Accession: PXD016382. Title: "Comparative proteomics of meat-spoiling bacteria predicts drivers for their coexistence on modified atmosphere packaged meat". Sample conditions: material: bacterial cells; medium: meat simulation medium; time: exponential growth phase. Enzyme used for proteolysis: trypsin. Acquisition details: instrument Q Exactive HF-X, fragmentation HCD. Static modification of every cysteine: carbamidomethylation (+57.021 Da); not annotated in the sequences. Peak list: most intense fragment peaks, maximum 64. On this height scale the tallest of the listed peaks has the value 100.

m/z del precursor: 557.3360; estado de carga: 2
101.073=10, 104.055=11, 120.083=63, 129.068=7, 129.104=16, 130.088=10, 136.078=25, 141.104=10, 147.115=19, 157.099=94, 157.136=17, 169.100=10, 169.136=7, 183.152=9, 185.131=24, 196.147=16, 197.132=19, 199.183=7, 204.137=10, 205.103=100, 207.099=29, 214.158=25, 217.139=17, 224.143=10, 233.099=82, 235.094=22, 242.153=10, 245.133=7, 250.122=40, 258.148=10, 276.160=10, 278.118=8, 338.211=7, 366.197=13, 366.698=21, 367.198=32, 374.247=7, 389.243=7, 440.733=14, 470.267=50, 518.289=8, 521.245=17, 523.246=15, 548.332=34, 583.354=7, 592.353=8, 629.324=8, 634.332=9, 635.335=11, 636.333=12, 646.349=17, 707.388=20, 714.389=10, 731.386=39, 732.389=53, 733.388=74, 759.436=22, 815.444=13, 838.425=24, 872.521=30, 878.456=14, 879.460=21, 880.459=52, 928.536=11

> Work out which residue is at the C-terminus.
Lysine, symbol K.

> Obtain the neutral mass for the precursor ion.
1112.657 Da, where the mass equals 2 times (m/z − 1.00728).

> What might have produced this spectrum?
QILLQELEK (secure)

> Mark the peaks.
a1 at 101.073 | y1-H2O at 129.104 | y1-NH3 at 130.088 | y1 at 147.115 | a2 at 214.158 | b2-H2O at 224.143 | b2 at 242.153 | y2-H2O at 258.148 | y2 at 276.160 | b3-NH3 at 338.211 | y3 at 389.243 | y4 at 518.289 | precursor-H2O++ at 548.332 | y5-NH3 at 629.324 | y5 at 646.349 | y6 at 759.436 | y7 at 872.521
Likely also present: TMFPLGGMEK (2+, m/z 555.78): b2 at 233.099 | y5 at 521.245 | y6 at 634.332 | y7 at 731.386 | y8 at 878.456